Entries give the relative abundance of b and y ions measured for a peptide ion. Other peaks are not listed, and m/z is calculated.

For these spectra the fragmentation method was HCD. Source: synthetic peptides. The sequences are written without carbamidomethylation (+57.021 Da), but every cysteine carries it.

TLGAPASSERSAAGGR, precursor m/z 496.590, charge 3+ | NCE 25
215.139	100	b2
272.160	60	b3
343.198	40	b4
573.286	430	y12²⁺
608.805	40	y13²⁺
637.316	999	y14²⁺
693.858	20	y15²⁺

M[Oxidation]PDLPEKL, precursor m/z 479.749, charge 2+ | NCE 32
132.102	330	y1
243.650	40	y4²⁺
245.095	310	b2
260.197	719	y2
360.122	230	b3
389.239	90	y3
406.232	220	y7²⁺
414.202	40	b7²⁺
473.206	569	b4
486.292	999	y4
570.259	40	b5
599.376	300	y5
699.302	250	b6
714.403	190	y6
811.456	320	y7

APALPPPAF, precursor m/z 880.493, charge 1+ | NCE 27
169.097	30	b2
240.134	20	b3
334.176	50	y3
353.218	30	b4
431.229	150	y4
450.271	50	b5
528.282	999	y5
547.324	20	b6
641.366	20	y6
715.414	10	b8

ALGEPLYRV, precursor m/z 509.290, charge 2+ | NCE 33
185.128	240	b2
242.150	180	b3
274.187	20	y2
324.197	130	y5²⁺
371.193	30	b4
437.251	60	y3
550.335	50	y4
647.388	999	y5
776.430	50	y6
833.452	709	y7
946.536	10	y8

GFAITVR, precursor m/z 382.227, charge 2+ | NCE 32
175.119	230	y1
205.097	370	b2
274.187	50	y2
276.134	90	b3
375.235	400	y3
488.319	420	y4
559.356	999	y5

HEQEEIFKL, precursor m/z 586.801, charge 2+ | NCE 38
132.102	30	y1
260.197	350	y2
267.109	460	b2
395.167	150	b3
407.265	70	y3
520.349	10	y4
524.210	330	b4
649.392	10	y5
653.253	999	b5
766.337	430	b6
913.405	90	b7
1035.536	20	y8

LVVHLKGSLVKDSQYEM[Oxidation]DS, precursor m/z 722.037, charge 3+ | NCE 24
106.050	70	y1
213.160	209	b2
221.077	476	y2
312.228	35	b3
368.112	465	y3
449.287	81	b4
474.305	58	b9²⁺
497.155	128	y4
523.840	116	b10²⁺
562.371	93	b5
587.887	105	b11²⁺
645.401	105	b12²⁺
660.218	151	y5
688.917	128	b13²⁺
690.466	46	b6
752.946	453	b14²⁺
834.478	639	b15²⁺
898.999	999	b16²⁺
926.941	105	y16²⁺
972.517	604	b17²⁺
976.475	232	y17²⁺
1026.009	23	y18²⁺
1030.030	174	b18²⁺
1046.672	139	b10
1118.431	46	y9

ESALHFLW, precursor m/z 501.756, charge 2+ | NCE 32
205.097	999	y1
217.082	42	b2
318.181	211	y2
401.203	42	b4
538.262	169	b5
602.309	56	y4
685.330	267	b6
715.393	56	y5
786.430	70	y6
798.414	98	b7

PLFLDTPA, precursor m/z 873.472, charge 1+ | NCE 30
187.108	280	y2
211.144	699	b2
288.155	120	y3
358.213	999	b3
471.297	260	b4
586.324	599	b5
687.371	280	b6